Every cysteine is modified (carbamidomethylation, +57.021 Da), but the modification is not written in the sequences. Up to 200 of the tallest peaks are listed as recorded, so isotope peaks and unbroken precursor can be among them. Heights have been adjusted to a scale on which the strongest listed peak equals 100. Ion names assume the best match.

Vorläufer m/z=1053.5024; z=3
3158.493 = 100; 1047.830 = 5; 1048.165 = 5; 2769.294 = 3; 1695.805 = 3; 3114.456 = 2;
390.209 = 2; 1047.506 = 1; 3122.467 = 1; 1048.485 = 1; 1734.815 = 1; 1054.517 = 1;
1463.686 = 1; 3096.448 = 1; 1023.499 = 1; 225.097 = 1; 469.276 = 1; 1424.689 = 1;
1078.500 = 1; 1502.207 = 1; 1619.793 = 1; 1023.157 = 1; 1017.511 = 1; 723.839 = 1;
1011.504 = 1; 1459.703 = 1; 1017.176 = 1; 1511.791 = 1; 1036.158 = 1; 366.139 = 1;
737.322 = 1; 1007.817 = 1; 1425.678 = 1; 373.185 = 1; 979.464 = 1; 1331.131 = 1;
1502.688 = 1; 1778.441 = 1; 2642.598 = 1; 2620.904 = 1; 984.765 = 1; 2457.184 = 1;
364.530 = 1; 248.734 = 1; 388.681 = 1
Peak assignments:
| m/z | ion |
|---|---|
| 390.209 | y3 |
| 1424.689 | y11 |
| 1695.805 | y13 |
| 1007.817 | y25^3 |
| 225.097 | b2 |
| 737.322 | b6 |
| 1463.686 | b13 |
| 1619.793 | b14 |
| 1734.815 | b15 |
| 2769.294 | b23 |
| 373.185 | y3-NH3 |
| 1502.207 | y25-H2O^2 |
| 723.839 | b13-NH3^2 |
| 1047.506 | prec-H2O^3 |
| 1047.830 | prec-NH3^3 |
| 3158.493 | prec |
| 1048.165 | prec-NH3^3 M+1 |
Candidate: HSTIFENLANKADRDQYELLCLDNTR with a sodium ion in place of a proton (+21.982 Da) (unlocalised) (confidence 0.40)

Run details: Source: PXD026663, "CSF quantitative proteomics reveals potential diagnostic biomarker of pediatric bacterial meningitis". The sample is from Homo sapiens. The sample: material: cerebrospinal fluid. Proteolysis was carried out with trypsin. Mass spectrometer used: Q Exactive. Peaks come from MaxQuant's processed lists, in which most multiply charged fragments are given as 1+.